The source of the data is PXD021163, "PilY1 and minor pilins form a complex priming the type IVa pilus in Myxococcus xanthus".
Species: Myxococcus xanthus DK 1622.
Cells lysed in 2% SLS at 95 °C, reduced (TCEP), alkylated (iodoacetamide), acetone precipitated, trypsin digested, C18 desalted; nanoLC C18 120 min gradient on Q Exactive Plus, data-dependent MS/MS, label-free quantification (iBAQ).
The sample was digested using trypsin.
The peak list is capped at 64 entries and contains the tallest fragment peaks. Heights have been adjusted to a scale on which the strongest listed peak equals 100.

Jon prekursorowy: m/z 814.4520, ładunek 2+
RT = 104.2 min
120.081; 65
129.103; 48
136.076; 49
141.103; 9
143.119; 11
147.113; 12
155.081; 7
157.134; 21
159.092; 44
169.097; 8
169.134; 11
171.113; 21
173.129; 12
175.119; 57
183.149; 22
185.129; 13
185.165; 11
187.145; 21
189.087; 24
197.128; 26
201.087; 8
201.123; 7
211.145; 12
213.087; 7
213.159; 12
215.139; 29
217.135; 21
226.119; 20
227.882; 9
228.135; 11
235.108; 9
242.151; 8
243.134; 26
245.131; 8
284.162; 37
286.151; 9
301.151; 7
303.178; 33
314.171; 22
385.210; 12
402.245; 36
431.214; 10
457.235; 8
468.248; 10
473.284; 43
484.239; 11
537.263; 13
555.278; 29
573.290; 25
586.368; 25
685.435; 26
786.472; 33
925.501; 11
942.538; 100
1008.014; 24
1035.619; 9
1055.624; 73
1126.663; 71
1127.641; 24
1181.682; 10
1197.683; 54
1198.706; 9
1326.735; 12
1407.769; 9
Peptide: STLEAAIQEVLAVQR
Match probability: 0.99
Calculated monoisotopic mass: 1626.8941 Da
Cleavages seen: 12 of 14
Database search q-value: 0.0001
Source protein: ATP-dependent metalloprotease, FtsH family (MXAN_2898, Q1D8B4)
Location: 643-657
Observed mass: 1626.889 Da
Stretches of unproven order: S1-T2, Q8-E9
Peak labels: 942.54 y8 | 1055.62 y9 | 1126.66 y10 | 175.12 y1 | 1197.68 y11 | 473.28 y4 | 284.16 b3-H2O | 402.25 y3 | 303.18 y2 | 215.14 int TL | 555.28 b6-H2O | 685.44 y6 | 197.13 int TL-H2O | 243.13 int LE | 573.29 b6 | 586.37 y5 | 189.09 b2 | 314.17 int LEA | 187.15 int TL-CO | 171.11 int AV | 157.13 int AI-CO | 185.13 int AI | 1326.74 y12 | 385.21 int LEAA | 213.16 int VL | 228.14 int VQ | 925.50 y8-NH3 | 185.17 int VL-CO | 484.24 b5-H2O | 143.12 int AV-CO | 431.21 b4 | 286.15 y2-NH3 | 242.15 int IQ | 201.09 int EA